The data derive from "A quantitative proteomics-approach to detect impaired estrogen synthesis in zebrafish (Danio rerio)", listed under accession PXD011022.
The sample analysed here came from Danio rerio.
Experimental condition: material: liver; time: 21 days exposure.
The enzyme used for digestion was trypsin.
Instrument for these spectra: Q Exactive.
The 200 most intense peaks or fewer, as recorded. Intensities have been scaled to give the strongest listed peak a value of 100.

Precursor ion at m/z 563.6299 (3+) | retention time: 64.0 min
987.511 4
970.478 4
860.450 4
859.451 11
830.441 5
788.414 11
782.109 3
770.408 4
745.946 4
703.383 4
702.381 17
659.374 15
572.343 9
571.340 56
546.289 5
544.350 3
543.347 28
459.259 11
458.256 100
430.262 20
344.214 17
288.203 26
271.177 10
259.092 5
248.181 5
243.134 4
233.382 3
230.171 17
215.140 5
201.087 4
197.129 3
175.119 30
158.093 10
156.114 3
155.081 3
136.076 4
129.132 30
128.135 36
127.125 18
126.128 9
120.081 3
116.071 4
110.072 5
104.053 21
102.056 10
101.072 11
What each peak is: 175.119 [y1 +R]; 288.203 [y2 +L]; 546.289 [y4 +EE]; 659.374 [y5 +I]; 788.414 [y6 +E]; 859.451 [y7 +A]; 987.511 [y8 +Q]; 344.214 [b1 +[+229.1629]-N]; 458.256 [b2 +N]; 571.340 [b3 +L]; 702.381 [b4 +M]; 830.441 [b5 +Q]; 158.093 [y1-NH3]; 271.177 [y2-NH3]; 770.408 [y6-H2O]; 970.478 [y8-NH3]; 430.262 [a2]; 543.347 [a3]; 201.087 [internal AE]; 215.140 [internal EI-CO]; 243.134 [internal EI]; 259.092 [internal EE]; 101.072 [immonium Q]; 102.056 [immonium E]; 104.053 [immonium M]; 230.171 [intact tag]; 126.128 [reporter]; 127.125 [reporter]; 128.135 [reporter]; 129.132 [reporter]; 459.259 [b2 M+1]; 544.350 [a3 M+1]; 572.343 [b3 M+1]; 703.383 [b4 M+1]; 860.450 [y7 M+1]
Rank 1: [+229.1629]-NNLMQAEIEELR
Reliability: 99%
Next best: n/a
Error: -5.2 ppm
Share of listed intensity explained: 93%
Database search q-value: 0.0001
Neutral mass: 1687.868 Da
Residues whose order the peaks leave open: none